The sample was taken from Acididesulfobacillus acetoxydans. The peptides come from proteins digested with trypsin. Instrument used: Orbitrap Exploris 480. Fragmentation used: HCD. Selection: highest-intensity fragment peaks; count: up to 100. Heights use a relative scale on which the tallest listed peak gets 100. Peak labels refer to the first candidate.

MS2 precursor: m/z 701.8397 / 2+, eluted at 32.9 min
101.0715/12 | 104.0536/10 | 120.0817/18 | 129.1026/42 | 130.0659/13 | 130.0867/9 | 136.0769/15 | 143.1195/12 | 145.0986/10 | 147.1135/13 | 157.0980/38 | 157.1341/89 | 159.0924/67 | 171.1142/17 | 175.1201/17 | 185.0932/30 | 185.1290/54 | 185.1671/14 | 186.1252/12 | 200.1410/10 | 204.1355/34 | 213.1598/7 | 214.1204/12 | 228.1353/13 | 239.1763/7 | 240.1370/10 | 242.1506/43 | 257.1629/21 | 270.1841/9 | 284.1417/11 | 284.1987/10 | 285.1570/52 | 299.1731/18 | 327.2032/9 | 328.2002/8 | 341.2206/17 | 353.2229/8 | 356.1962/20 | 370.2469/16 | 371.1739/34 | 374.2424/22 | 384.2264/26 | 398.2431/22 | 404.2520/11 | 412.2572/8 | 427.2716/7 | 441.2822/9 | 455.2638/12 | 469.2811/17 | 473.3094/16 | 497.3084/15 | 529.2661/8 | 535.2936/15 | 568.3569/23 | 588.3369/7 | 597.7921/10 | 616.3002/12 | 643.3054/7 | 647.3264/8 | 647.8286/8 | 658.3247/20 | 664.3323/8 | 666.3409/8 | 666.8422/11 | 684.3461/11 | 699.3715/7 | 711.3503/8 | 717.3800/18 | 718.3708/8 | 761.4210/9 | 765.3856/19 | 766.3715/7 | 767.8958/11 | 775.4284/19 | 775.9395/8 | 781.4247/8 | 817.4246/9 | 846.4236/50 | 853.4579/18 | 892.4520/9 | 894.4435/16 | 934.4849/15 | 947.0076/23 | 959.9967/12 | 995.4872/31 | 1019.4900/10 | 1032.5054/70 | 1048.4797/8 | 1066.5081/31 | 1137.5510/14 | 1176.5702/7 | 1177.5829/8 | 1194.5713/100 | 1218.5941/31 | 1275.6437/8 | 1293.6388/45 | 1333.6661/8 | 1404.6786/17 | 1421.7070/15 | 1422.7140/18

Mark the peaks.
y9 at 1032.5054, imm. W at 159.0924, y8 at 846.4236, y1-H2O at 129.1026, a2 at 157.0980, b3 at 371.1739, y2 at 204.1355, y10 at 1218.5941, b2 at 185.0932, y4 at 374.2424, y11++ at 658.3247, y7 at 717.3800, y5 at 473.3094, int GIG at 228.1353, y1 at 147.1135, y2-H2O at 186.1252, y1-NH3 at 130.0867, int VGIG at 327.2032, int VGI at 270.1841, y6 at 588.3369, y7-H2O at 699.3715

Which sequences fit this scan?
- SPWWEEDVGIGK, confident, 99%
Probable co-eluting peptide: LAGGVAVIQVGAATETEMKEK, charge 3, m/z 701.38; its peaks: b2 at 185.1290, b3 at 242.1506, b4 at 299.1731, b5 at 398.2431, y3 at 404.2520, b6 at 469.2811, y4 at 535.2936, y5 at 664.3323, y6 at 765.3856, y9 at 1066.5081, y10 at 1137.5510, y11 at 1194.5713, y12 at 1293.6388, y13 at 1421.7070